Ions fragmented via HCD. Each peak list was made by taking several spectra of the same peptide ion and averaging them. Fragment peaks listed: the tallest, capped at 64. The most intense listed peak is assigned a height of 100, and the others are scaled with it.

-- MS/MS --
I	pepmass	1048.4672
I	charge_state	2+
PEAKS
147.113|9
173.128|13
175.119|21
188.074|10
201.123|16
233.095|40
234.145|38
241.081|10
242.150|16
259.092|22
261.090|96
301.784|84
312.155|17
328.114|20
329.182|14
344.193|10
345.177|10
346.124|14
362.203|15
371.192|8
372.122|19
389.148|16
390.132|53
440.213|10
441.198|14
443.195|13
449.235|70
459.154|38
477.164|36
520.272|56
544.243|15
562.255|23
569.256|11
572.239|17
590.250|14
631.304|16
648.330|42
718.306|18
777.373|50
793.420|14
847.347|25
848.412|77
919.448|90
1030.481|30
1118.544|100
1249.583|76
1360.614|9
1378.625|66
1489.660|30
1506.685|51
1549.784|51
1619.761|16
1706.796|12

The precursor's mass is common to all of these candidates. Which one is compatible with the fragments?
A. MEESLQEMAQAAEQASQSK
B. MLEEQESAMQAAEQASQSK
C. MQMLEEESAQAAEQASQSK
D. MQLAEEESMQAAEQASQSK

Candidate A.

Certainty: confident, 99%
Fragment annotation: [(147.113, "y1"), (173.128, "internal SL-CO"), (201.123, "internal SL"), (233.095, "a2"), (234.145, "y2"), (241.081, "internal EE-H2O"), (242.150, "internal LQ"), (259.092, "internal EE"), (261.090, "b2"), (328.114, "internal EES-H2O"), (329.182, "internal SLQ"), (344.193, "y3-H2O"), (345.177, "y3-NH3"), (346.124, "internal EES"), (362.203, "y3"), (371.192, "internal LQE"), (372.122, "b3-H2O"), (389.148, "internal QEM"), (390.132, "b3"), (449.235, "y4"), (459.154, "b4-H2O"), (477.164, "b4"), (520.272, "y5"), (562.255, "a5"), (572.239, "b5-H2O"), (590.250, "b5"), (631.304, "y6-NH3"), (648.330, "y6"), (718.306, "b6"), (777.373, "y7"), (847.347, "b7"), (848.412, "y8"), (919.448, "y9"), (1030.481, "y10-NH3"), (1118.544, "y11"), (1249.583, "y12"), (1360.614, "y13-H2O"), (1378.625, "y13"), (1489.660, "y14-NH3"), (1506.685, "y14"), (1619.761, "y15"), (1706.796, "y16")]